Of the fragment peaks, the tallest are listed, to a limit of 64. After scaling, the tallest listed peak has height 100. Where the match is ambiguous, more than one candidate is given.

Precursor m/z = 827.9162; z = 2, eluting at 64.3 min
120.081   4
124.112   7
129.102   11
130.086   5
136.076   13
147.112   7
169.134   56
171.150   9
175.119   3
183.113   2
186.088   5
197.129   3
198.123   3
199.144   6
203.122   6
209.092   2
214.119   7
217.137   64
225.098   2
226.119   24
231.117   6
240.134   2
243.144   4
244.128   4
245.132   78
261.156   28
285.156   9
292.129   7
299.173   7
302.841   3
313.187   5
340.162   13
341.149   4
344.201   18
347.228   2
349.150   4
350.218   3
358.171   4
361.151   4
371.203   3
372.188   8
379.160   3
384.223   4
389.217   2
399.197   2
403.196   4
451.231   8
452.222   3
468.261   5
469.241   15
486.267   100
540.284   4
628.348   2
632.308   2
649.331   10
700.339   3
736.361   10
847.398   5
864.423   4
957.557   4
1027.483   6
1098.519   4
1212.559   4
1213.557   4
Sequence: LMVVNAYQSYPQNK
P(correct): 0.99
Mods: none | Formula: C74H115N19O22S | Mass error: -0.4 ppm | Backbone bonds with an ion: 12 of 13 | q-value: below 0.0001 | Species: Proteus mirabilis | Measured neutral mass: 1653.818 Da
Peak identities: 147.112 y_1 | 261.156 y_2 | 389.217 y_3 | 486.267 y_4 | 649.331 y_5 | 736.361 y_6 | 864.423 y_7 | 1027.483 y_8 | 1098.519 y_9 | 1212.559 y_10 | 245.132 b_2 | 344.201 b_3 | 628.348 b_6 | 129.102 y_1-H2O | 130.086 y_1-NH3 | 243.144 y_2-H2O | 244.128 y_2-NH3 | 371.203 y_3-H2O | 372.188 y_3-NH3 | 469.241 y_4-NH3 | 632.308 y_5-NH3 | 847.398 y_7-NH3 | 540.284 b_5-NH3 | 217.137 a_2 | 171.150 int. VV-CO | 186.088 int. NA | 198.123 int. PQ-CO | 199.144 int. VV | 203.122 int. MV-CO | 214.119 int. VN | 226.119 int. PQ | 231.117 int. MV | 285.156 int. VNA | 292.129 int. YQ | 313.187 int. VVN | 340.162 int. PQN | 349.150 int. NAY | 361.151 int. YQS-H2O | 379.160 int. YQS | 384.223 int. VVNA | 136.076 imm. Y | 1213.557 y_10 M+1

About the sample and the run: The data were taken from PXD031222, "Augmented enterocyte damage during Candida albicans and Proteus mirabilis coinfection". The study covers Candida albicans and Proteus mirabilis HI4320. Conditions of this sample: strain: HI4320; medium: KBM cell culture medium; treatment: none (unconditioned medium); time: 5 h. Protease used: trypsin. Analysis was carried out on Q Exactive HF.